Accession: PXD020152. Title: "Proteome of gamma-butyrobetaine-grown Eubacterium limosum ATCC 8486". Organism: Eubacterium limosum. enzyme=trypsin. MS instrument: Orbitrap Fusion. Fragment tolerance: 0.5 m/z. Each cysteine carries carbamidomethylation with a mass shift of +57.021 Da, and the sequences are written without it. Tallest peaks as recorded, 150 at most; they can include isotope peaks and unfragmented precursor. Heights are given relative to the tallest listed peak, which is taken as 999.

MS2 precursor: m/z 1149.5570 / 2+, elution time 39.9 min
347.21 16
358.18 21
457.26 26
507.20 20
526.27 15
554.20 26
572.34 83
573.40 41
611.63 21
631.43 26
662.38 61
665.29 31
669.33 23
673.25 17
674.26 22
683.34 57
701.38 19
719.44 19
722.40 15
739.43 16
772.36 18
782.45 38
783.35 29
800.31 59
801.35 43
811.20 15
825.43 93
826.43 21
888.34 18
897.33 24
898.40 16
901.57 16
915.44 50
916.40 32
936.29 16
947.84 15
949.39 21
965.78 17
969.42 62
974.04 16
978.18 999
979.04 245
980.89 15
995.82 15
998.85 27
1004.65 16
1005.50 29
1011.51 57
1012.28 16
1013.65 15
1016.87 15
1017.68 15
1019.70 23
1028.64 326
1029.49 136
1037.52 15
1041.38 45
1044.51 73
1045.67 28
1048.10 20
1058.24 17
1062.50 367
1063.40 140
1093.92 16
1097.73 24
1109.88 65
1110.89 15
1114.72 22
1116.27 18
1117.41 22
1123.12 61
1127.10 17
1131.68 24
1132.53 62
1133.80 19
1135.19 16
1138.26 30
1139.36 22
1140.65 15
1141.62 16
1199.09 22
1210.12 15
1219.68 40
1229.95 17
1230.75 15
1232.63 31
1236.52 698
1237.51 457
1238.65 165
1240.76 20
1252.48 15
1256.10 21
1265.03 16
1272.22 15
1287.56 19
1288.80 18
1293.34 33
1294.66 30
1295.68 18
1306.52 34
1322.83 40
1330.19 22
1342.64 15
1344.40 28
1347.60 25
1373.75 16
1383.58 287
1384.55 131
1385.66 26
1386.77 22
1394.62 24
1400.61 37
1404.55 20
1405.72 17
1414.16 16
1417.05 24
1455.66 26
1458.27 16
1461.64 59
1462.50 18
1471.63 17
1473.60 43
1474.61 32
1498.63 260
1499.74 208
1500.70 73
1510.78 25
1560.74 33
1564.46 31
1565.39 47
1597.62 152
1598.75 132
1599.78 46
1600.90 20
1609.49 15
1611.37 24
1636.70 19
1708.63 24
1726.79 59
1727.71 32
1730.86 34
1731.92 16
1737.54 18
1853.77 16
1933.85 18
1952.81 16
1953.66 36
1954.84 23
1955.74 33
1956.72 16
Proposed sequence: EITPMEVDFPQWYTDVISK, high, 99%
Modified residues: none; Mass error: +3.0 ppm; From protein: Proline--tRNA ligase (proS, A0AAC9W351); Residues: 11-29; Species: Eubacterium limosum; Observed mass: 2297.099 Da; Stretches of unproven order: E1-I2, P4-M5, P10-Q11, T14-K19
Interpreted peaks: b5-H2O at 554.20, b5 at 572.34, b5 isotope at 573.40, y6 at 662.38, b7-H2O at 782.45, b7 at 800.31, y7 at 825.43, y7 isotope at 826.43, b8-H2O at 897.33, b8-H2O isotope at 898.40, b8 at 915.44, b8 isotope at 916.40, y16^2 at 978.18, y8 at 1011.51, y17^2 at 1028.64, b9-H2O at 1044.51, b9-H2O isotope at 1045.67, b9 at 1062.50, b9 isotope at 1063.40, y10 at 1236.52, y10 isotope at 1237.51, y11 at 1383.58, y11 isotope at 1384.55, b12-H2O at 1455.66, b12 at 1473.60, b12 isotope at 1474.61, y12 at 1498.63, y12 isotope at 1499.74, y13 at 1597.62, y13 isotope at 1598.75, y14 at 1726.79, y14 isotope at 1727.71